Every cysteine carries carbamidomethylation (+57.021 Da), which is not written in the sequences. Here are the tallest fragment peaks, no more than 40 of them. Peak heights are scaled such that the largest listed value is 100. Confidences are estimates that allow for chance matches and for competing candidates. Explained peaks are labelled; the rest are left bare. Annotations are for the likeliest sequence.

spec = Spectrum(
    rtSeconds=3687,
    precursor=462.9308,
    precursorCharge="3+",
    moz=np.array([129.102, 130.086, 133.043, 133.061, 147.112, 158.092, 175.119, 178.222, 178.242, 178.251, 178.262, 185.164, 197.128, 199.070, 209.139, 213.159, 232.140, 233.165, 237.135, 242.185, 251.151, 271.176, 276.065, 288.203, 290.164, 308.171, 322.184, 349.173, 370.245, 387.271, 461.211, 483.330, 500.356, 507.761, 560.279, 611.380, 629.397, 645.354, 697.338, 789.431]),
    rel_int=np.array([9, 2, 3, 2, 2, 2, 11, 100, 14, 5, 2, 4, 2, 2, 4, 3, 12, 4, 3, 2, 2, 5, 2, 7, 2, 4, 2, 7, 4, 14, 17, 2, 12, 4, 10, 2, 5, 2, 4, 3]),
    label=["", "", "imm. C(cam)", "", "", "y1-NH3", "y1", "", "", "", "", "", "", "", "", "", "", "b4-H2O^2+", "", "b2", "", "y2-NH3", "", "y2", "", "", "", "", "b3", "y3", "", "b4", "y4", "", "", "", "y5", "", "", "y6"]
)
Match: LKQLDCELVIR, low; LKQLDCEIVIR, low
Mass alone cannot separate the I and L versions.

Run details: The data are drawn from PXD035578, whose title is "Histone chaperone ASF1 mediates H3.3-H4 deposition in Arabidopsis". The material is from Arabidopsis thaliana. Sample details: strain: Col-0; method: IP-MS, 140 min gradient, Orbitrap. Proteins were cut into peptides with trypsin. Fragmentation type: HCD.